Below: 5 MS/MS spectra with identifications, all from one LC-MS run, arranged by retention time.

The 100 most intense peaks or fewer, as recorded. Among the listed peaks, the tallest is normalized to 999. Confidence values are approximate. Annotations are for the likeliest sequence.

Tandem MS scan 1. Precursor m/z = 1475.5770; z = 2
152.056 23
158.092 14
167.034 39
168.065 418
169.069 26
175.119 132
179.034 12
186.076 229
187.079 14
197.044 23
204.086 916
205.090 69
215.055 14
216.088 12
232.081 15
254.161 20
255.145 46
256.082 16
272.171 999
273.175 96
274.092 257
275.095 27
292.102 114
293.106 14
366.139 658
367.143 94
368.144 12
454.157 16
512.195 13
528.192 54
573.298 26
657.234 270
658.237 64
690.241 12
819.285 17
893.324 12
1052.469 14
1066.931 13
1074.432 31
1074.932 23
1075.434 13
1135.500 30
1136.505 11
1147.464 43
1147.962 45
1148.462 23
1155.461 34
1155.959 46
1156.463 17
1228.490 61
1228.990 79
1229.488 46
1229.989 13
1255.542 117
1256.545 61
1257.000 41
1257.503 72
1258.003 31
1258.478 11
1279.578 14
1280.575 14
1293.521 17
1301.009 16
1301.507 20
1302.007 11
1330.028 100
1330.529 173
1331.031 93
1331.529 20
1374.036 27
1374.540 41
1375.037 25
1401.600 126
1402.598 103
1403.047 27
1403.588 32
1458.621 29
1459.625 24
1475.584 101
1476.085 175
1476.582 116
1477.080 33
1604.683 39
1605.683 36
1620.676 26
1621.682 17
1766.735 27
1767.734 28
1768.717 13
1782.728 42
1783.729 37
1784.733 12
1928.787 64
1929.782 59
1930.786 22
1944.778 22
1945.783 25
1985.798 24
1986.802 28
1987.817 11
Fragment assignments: y1 +R (175.119) | y2 +P (272.171) | y5 +SVD (573.298) | y1-NH3 (158.092) | y2-H2O (254.161) | y2-NH3 (255.145) | ox HexNAc-2H2O (168.065) | ox HexNAc-H2O (186.076) | ox HexNAc (204.086) | ox NeuAc-H2O (274.092) | ox NeuAc (292.102) | ox HexHexNAc (366.139) | ox HexHexNAcFuc (512.195) | ox Hex2HexNAc (528.192) | ox HexHexNAcNeuAc (657.234) | Y0 (1052.469) | Y1 (1255.542) | Y1+Fuc (1401.600) | Y2 (1458.621) | Y2+Fuc (1604.683) | Y3 (1620.676) | Y4 (1782.728) | Y5 (1944.778) | precursor 2+ (1475.584) | ox HexNAc-2H2O 13C (169.069) | ox HexNAc-H2O 13C (187.079) | ox HexNAc 13C (205.090) | y2 13C (273.175) | ox NeuAc-H2O 13C (275.095) | ox NeuAc 13C (293.106) | ox HexHexNAc 13C (367.143) | ox HexHexNAc 13C2 (368.144) | ox HexHexNAcNeuAc 13C (658.237) | Y1 13C (1256.545) | Y1+Fuc 13C (1402.598) | Y2 13C (1459.625) | precursor 2+ 13C (1476.085) | precursor 2+ 13C2 (1476.582) | precursor 2+ 13C3 (1477.080) | Y2+Fuc 13C (1605.683) | Y3 13C (1621.682) | Y4 13C (1783.729) | Y4 13C2 (1784.733) | Y5 13C (1945.783)
Match: SYN(HexNAc4Hex4Fuc1NeuAc1)DSVDPR 90%
Theoretical neutral mass: 2949.1392 Da
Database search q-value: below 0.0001

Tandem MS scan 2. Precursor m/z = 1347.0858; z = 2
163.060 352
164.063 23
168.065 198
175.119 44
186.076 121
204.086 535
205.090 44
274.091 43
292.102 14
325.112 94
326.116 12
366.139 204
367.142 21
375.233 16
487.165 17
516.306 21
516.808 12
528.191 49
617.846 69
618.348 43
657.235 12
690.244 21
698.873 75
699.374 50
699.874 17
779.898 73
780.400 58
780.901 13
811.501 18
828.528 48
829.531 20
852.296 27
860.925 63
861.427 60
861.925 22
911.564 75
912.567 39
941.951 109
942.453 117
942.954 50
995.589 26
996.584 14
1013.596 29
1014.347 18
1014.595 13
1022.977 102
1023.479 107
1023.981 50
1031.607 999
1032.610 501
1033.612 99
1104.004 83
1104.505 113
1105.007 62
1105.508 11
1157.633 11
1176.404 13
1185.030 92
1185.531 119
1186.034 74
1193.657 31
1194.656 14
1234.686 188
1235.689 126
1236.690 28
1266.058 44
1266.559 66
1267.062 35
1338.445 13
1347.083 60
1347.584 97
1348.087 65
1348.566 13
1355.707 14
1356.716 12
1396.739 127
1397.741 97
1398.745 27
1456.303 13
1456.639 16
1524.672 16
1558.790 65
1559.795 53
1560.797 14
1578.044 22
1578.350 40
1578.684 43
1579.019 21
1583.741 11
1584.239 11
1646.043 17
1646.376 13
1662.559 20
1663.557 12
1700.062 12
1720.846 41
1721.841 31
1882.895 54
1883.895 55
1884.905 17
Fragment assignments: y1 +R (175.119) | y3 +TV (375.233) | ox HexNAc-2H2O (168.065) | ox HexNAc-H2O (186.076) | ox HexNAc (204.086) | ox HexHexNAc (366.139) | Y1 2+ (516.306) | ox Hex2HexNAc (528.191) | Y2 2+ (617.846) | Y3 2+ (698.873) | Y4 2+ (779.898) | Y0 (828.528) | Y5 2+ (860.925) | Y1 (1031.607) | Y2 (1234.686) | Y3 (1396.739) | Y4 (1558.790) | Y5 (1720.846) | precursor 2+ (1347.083) | ox HexNAc 13C (205.090) | ox HexHexNAc 13C (367.142) | Y1 2+ 13C (516.808) | Y2 2+ 13C (618.348) | Y3 2+ 13C (699.374) | Y3 2+ 13C2 (699.874) | Y4 2+ 13C (780.400) | Y4 2+ 13C2 (780.901) | Y0 13C (829.531) | Y5 2+ 13C (861.427) | Y5 2+ 13C2 (861.925) | Y1 13C (1032.610) | Y1 13C2 (1033.612) | Y2 13C (1235.689) | Y2 13C2 (1236.690) | precursor 2+ 13C (1347.584) | precursor 2+ 13C2 (1348.087) | Y3 13C (1397.741) | Y3 13C2 (1398.745) | Y4 13C (1559.795) | Y4 13C2 (1560.797) | Y5 13C (1721.841)
Match: LLNLTVR carrying about 1865 Da of N-glycan of unsettled composition 90%

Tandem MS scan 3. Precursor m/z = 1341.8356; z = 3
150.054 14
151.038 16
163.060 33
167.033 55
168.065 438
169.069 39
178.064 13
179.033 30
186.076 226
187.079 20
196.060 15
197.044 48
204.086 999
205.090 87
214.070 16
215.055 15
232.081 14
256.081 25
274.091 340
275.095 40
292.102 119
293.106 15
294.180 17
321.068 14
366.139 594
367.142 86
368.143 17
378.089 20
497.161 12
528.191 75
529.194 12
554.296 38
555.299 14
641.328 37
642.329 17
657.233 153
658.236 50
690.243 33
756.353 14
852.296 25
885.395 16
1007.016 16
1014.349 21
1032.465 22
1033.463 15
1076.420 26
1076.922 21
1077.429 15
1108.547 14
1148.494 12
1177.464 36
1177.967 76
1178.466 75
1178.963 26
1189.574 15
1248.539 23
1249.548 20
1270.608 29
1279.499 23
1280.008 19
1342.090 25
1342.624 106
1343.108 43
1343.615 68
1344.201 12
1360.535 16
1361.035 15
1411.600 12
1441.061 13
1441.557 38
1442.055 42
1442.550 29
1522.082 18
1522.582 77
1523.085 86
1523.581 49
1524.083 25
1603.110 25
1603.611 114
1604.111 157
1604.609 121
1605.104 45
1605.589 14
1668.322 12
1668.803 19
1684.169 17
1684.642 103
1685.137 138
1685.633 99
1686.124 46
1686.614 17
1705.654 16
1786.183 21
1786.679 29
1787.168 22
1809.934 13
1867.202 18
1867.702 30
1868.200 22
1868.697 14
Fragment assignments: y2 +FK (294.180) | y4 +PY (554.296) | y5 +S (641.328) | y6 +D (756.353) | y7 +E (885.395) | y8 +F (1032.465) | y10 +TD (1248.539) | y11 +Y (1411.600) | b2 +C(cam)C(cam) (321.068) | b3 +G (378.089) | ox HexNAc-2H2O (168.065) | ox HexNAc-H2O (186.076) | ox HexNAc (204.086) | ox NeuAc-H2O (274.091) | ox NeuAc (292.102) | ox HexHexNAc (366.139) | ox Hex2HexNAc (528.191) | ox HexHexNAcNeuAc (657.233) | Y1 2+ (1177.464) | Y4 2+ (1441.061) | Y5 2+ (1522.082) | ox HexNAc-2H2O 13C (169.069) | ox HexNAc-H2O 13C (187.079) | ox HexNAc 13C (205.090) | ox NeuAc-H2O 13C (275.095) | ox NeuAc 13C (293.106) | ox HexHexNAc 13C (367.142) | ox HexHexNAc 13C2 (368.143) | ox Hex2HexNAc 13C (529.194) | y4 13C (555.299) | y5 13C (642.329) | ox HexHexNAcNeuAc 13C (658.236) | y8 13C (1033.463) | Y1 2+ 13C (1177.967) | Y1 2+ 13C2 (1178.466) | Y1 2+ 13C3 (1178.963) | y10 13C (1249.548) | Y4 2+ 13C (1441.557) | Y4 2+ 13C2 (1442.055) | Y4 2+ 13C3 (1442.550)
Match: C(cam)C(cam)GFTN(HexNAc3Hex6NeuAc1)YTDFEDSPYFK 90%
Theoretical neutral mass: 4022.4902 Da
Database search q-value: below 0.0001

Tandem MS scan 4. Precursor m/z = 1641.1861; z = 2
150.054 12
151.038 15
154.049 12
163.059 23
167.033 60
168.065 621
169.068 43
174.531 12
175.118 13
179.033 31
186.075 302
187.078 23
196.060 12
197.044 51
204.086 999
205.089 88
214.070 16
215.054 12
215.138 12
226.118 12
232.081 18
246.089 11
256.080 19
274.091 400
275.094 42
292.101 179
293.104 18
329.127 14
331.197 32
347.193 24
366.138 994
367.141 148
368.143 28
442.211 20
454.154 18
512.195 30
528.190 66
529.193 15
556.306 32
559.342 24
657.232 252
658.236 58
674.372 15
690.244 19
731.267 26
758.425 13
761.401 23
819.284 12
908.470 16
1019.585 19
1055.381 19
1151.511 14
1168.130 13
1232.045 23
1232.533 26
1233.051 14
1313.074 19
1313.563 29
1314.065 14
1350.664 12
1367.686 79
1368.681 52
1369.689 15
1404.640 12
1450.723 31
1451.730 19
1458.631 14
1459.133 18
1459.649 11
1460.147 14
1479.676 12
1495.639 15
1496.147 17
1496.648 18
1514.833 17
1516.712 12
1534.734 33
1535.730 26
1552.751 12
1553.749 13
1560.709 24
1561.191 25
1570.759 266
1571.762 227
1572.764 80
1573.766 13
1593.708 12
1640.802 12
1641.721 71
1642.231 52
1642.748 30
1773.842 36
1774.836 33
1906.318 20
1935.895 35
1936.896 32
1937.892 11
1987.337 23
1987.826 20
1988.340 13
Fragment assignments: y3 +AEK (347.193) | y5 +LV (559.342) | y6 +D (674.372) | y7 +S (761.401) | y8 +F (908.470) | b2 +NM (246.089) | b3-H2O (329.127) | b4-H2O (442.211) | ox HexNAc-2H2O (168.065) | ox HexNAc-H2O (186.075) | ox HexNAc (204.086) | ox NeuAc-H2O (274.091) | ox NeuAc (292.101) | ox HexHexNAc (366.138) | ox Hex2HexNAc (528.190) | ox HexHexNAcNeuAc (657.232) | Y0 (1367.686) | Y1 (1570.759) | Y2 (1773.842) | Y3 (1935.895) | internal-TL (215.138) | ox HexNAc-2H2O 13C (169.068) | ox HexNAc-H2O 13C (187.078) | ox HexNAc 13C (205.089) | ox NeuAc-H2O 13C (275.094) | ox NeuAc 13C (293.104) | ox HexHexNAc 13C (367.141) | ox HexHexNAc 13C2 (368.143) | ox Hex2HexNAc 13C (529.193) | ox HexHexNAcNeuAc 13C (658.236) | Y0 13C (1368.681) | Y0 13C2 (1369.689) | Y1 13C (1571.762) | Y1 13C2 (1572.764) | Y1 13C3 (1573.766) | Y2 13C (1774.836) | Y3 13C (1936.896) | Y3 13C2 (1937.892)
Match: NMTLFSDLVAEK plus an N-glycan near 1914 Da; its composition is open 90%

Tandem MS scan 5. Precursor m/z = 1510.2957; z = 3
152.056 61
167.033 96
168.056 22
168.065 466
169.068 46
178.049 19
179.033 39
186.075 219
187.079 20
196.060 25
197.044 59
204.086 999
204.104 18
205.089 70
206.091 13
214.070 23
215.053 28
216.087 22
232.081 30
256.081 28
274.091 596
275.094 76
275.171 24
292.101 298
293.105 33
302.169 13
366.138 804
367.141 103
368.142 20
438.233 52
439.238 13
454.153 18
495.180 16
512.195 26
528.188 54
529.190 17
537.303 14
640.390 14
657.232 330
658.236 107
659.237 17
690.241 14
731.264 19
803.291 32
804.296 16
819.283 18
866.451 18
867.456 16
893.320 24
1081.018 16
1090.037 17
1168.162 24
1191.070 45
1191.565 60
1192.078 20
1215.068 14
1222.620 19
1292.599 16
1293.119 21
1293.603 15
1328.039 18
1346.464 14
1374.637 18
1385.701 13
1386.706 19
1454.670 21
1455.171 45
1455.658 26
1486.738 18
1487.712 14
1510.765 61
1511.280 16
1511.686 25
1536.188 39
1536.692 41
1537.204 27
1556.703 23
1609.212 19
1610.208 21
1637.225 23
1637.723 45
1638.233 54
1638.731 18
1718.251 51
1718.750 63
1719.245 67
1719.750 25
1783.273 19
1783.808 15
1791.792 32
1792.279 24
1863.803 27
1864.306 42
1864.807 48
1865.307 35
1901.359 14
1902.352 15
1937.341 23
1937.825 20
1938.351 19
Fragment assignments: y3 +GAK (275.171) | y4 +Y (438.233) | y5 +V (537.303) | y8 +SEL (866.451) | y11 +QDI (1222.620) | y12 +Y (1385.701) | y13 +T (1486.738) | b3 +SLT (302.169) | ox HexNAc-2H2O (168.065) | ox HexNAc-H2O (186.075) | ox HexNAc (204.086) | ox NeuAc-H2O (274.091) | ox NeuAc (292.101) | ox HexHexNAc (366.138) | ox HexHexNAcFuc (512.195) | ox Hex2HexNAc (528.188) | ox HexHexNAcNeuAc (657.232) | Y1 2+ (1191.070) | Y2 2+ (1292.599) | Y4 2+ (1454.670) | ox HexNAc-2H2O 13C (169.068) | ox HexNAc-H2O 13C (187.079) | ox HexNAc 13C (205.089) | ox HexNAc 13C2 (206.091) | ox NeuAc-H2O 13C (275.094) | ox NeuAc 13C (293.105) | ox HexHexNAc 13C (367.141) | ox HexHexNAc 13C2 (368.142) | y4 13C (439.238) | ox Hex2HexNAc 13C (529.190) | ox HexHexNAcNeuAc 13C (658.236) | ox HexHexNAcNeuAc 13C2 (659.237) | y8 13C (867.456) | Y1 2+ 13C (1191.565) | y12 13C (1386.706) | Y4 2+ 13C (1455.171)
Match: SLTFN(HexNAc4Hex5Fuc1NeuAc2)ETYQDISELVYGAK 90%
Theoretical neutral mass: 4527.8832 Da
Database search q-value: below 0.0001

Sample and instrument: Proteolytic enzyme: trypsin. Fragment ions were generated by HCD.